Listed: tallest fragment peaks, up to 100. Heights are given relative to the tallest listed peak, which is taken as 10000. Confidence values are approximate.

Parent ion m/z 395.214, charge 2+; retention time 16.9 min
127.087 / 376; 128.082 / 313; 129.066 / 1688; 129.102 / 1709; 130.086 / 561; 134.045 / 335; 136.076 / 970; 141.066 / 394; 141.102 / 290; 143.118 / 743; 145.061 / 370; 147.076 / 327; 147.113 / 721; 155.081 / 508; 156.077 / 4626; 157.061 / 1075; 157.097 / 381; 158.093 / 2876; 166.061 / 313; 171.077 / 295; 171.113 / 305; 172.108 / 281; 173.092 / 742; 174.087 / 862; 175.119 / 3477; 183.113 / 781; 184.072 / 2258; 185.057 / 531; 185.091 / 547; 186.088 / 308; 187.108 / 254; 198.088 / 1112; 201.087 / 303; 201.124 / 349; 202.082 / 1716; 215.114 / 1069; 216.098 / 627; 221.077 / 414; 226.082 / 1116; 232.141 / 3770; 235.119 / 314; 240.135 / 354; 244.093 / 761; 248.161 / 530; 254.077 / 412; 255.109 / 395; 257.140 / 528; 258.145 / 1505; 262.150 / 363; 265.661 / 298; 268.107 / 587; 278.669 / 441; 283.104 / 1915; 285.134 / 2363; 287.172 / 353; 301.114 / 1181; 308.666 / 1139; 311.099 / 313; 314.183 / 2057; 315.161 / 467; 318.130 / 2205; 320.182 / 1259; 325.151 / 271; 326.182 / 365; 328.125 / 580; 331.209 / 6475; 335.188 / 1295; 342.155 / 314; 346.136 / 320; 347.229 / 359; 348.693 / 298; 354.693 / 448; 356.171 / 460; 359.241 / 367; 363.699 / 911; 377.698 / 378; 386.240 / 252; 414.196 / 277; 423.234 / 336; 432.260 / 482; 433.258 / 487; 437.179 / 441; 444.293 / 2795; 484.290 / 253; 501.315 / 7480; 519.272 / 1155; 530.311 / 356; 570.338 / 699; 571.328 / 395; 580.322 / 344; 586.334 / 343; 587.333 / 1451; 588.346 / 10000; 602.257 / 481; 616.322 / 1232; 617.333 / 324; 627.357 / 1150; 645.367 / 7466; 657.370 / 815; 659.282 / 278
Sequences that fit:
* [Carbamidomethyl]-SGSGLVGR 90%
Modifications: carbamidomethylation on the N-terminus
Chemical formula: C31H56N12O12
Calculated mass: 788.4141 Da
Backbone bonds with an ion: 7 of 7
Precursor neutral mass: 788.413 Da
Residues whose order the peaks leave open: none
Identified fragments: [(175.119, "y1"), (232.141, "y2"), (331.209, "y3"), (444.293, "y4"), (501.315, "y5"), (588.346, "y6"), (645.367, "y7"), (145.061, "b1"), (202.082, "b2"), (346.136, "b4"), (158.093, "y1-NH3"), (215.114, "y2-NH3"), (314.183, "y3-NH3"), (484.290, "y5-NH3"), (570.338, "y6-H2O"), (627.357, "y7-H2O"), (184.072, "b2-H2O"), (328.125, "b4-H2O"), (174.087, "a2"), (129.102, "internal-VG-CO"), (143.118, "internal-GL-CO"), (157.097, "internal-VG"), (171.113, "internal-GL"), (240.135, "internal-SGL-H2O"), (258.145, "internal-SGL")]

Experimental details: This sample is of Homo sapiens origin. Conditions of this sample: material: lens fiber cells; extract: urea-insoluble fraction. The enzyme used for digestion was trypsin. Instrument used: Q Exactive. Fragmentation used: HCD.